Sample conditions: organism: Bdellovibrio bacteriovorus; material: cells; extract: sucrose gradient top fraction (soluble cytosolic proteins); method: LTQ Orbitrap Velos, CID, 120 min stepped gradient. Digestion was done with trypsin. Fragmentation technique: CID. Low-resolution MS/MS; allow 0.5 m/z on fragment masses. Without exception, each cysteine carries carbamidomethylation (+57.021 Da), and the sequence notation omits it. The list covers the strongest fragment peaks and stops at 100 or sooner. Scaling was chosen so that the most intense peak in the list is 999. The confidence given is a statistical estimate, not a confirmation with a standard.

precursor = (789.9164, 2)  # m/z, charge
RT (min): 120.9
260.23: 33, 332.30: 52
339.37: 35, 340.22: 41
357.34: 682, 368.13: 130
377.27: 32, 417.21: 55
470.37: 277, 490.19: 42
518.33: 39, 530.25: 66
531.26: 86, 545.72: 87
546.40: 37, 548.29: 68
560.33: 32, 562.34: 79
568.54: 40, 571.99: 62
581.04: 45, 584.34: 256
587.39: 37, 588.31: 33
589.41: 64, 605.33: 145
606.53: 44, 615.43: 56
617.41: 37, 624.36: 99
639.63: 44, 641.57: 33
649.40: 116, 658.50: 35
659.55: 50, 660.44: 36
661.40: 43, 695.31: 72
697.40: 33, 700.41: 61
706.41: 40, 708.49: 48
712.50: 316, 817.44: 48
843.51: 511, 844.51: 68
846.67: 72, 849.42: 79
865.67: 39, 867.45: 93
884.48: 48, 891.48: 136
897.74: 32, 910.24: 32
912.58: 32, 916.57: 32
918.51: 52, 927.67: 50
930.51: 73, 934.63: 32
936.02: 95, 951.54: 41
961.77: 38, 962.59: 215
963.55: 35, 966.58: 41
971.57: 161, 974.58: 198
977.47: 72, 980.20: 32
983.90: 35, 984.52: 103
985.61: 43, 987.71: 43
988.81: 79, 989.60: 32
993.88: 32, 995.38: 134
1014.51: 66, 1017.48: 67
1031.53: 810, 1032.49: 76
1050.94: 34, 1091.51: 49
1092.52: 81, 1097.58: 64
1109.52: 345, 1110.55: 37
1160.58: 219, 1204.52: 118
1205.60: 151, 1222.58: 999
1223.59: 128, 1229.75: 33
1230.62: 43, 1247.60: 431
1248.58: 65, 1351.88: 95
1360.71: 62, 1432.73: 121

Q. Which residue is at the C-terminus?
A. Lysine (K)

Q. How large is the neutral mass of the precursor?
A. 1577.818 Da, where the mass equals 2 times (m/z − 1.00728).

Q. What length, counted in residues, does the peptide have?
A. Residue count: 14.

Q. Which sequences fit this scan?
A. VQELFAEISSLQSK
Match probability: 90%

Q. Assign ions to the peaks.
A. 340.22 is b3-17 | 357.34 is b3 | 470.37 is b4 | 562.34 is y5 | 589.41 is a5 | 617.41 is b5 | 649.40 is y6 | 817.44 is b7 | 891.48 is y8 | 912.58 is b8-18 | 930.51 is b8 | 962.59 is y9 | 963.55 is y9 13C | 1017.48 is b9 | 1092.52 is y10-17 | 1109.52 is y10 | 1110.55 is y10 13C | 1205.60 is y11-17 | 1222.58 is y11 | 1223.59 is y11 13C | 1351.88 is y12 | 1432.73 is b13

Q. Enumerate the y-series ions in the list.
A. y5, y6, y8, y9, y10, y11 and y12.

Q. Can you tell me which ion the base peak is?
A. m/z: 1222.58 | Ion: y11 | Description: the last 11 residues (LFAEISSLQSK), charge 1+

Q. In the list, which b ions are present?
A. b3, b4, b5, b7, b8, b9 and b13.